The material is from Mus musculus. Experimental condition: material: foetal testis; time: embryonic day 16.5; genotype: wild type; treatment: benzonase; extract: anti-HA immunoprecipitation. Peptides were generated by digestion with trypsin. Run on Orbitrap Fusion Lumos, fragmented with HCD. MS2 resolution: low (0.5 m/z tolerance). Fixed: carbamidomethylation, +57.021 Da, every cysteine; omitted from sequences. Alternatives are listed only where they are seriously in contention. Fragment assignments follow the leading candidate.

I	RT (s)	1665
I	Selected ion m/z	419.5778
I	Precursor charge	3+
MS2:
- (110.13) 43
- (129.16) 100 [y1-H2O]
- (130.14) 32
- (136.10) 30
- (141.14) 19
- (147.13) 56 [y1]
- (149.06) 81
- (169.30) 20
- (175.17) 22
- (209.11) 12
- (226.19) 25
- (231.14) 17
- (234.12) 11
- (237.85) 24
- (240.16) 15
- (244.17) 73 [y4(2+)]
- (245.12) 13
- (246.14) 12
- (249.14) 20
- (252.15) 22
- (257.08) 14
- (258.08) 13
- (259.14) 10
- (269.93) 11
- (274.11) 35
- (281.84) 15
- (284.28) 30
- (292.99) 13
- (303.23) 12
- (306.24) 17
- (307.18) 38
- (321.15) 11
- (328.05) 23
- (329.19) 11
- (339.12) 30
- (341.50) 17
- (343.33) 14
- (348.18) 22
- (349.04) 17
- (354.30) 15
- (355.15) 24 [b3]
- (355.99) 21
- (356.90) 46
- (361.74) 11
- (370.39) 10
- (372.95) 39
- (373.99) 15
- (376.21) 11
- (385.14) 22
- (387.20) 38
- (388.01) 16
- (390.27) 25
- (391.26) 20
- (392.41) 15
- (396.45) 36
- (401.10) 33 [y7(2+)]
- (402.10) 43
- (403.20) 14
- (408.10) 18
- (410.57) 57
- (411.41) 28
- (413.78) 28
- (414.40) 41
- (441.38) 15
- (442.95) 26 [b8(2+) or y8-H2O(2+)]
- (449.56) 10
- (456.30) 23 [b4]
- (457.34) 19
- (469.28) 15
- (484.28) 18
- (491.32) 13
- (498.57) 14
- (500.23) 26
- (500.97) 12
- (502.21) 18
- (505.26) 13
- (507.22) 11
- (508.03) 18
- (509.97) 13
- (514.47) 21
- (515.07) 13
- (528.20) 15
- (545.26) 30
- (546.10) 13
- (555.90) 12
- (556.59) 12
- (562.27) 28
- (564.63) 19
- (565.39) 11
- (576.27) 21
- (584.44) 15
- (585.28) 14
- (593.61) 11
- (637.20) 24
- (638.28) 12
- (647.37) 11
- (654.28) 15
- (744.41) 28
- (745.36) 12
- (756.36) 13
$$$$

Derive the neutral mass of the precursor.
The expression (m/z − 1.00728) × 3 evaluates to 1255.712 Da.

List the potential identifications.
QIITAQDNIIK (confidence 95%)

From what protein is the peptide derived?
Structural maintenance of chromosomes protein 2 (Smc2, Q8CG48), residues 880 to 890.

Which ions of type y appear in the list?
y1, y4 and y7.

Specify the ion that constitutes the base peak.
The identity of the m/z 129.16 peak is y1-H2O: the last residue (K), charge 1+ after loss of water.

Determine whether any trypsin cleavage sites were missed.
Zero.